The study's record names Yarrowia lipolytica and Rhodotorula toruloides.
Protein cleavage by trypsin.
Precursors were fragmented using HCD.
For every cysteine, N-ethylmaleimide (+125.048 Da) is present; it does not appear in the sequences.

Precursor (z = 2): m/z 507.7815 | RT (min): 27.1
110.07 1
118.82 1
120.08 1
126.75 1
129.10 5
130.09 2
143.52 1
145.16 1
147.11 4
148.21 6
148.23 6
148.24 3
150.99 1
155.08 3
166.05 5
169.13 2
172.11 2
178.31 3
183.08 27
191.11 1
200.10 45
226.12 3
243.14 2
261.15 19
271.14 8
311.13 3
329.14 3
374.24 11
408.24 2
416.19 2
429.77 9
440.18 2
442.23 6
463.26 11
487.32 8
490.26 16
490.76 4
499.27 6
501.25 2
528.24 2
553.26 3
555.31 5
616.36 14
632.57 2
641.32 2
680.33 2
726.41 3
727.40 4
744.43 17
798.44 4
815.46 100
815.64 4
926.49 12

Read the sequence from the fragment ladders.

The neutral mass of the precursor (m/z 507.7815, 2+) is 1013.548 Da.

Stepping through the y ions from the C-terminus, beginning from water plus a proton (19.018):
y1 147.11: +128.09 = K
y2 261.15: +114.04 = N
y3 374.24: +113.09 = L/I
y4 487.32: +113.08 = L/I
y5 616.36: +129.04 = E
y6 744.43: +128.07 = Q
y7 815.46: +71.03 = A
Going from the last y ion to the whole peptide (MH+): 199.10 = possibly A + Q (order not shown)

The b ions, taken from the N-terminus, build up from a proton (1.007):
b2 200.10: +199.09 = possibly A + Q (order not shown)
b3 271.14: +71.04 = A
b5 528.24: +257.10 = possibly A + W, or E + Q (order not shown)
b6 641.32: +113.08 = L/I
The whole peptide (MH+ - H2O) lies 355.23 above the last b ion, matching a gap of unknown composition

Result: [gap 199.09]AQELLNK, incomplete where a mass is shown. L stands for leucine or isoleucine, which have the same mass.

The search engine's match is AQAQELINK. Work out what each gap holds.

Gap 199.09 -> AQ (199.096)
Total: 1013.551 Da calculated, 1013.548 Da from the precursor.

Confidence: 0.99
Peak labels: 147.11 y1; 261.15 y2; 374.24 y3; 487.32 y4; 616.36 y5; 744.43 y6; 815.46 y7; 408.24 y7++; 200.10 b2; 271.14 b3; 528.24 b5; 641.32 b6; 129.10 y1-H2O; 130.09 y1-NH3; 726.41 y6-H2O; 727.40 y6-NH3; 798.44 y7-NH3; 926.49 y8-NH3; 463.26 y8-H2O++; 183.08 b2-NH3; 172.11 a2; 243.14 a3; 499.27 precursor-NH3++; 311.13 AQE-H2O internal; 329.14 AQE internal; 442.23 AQEL internal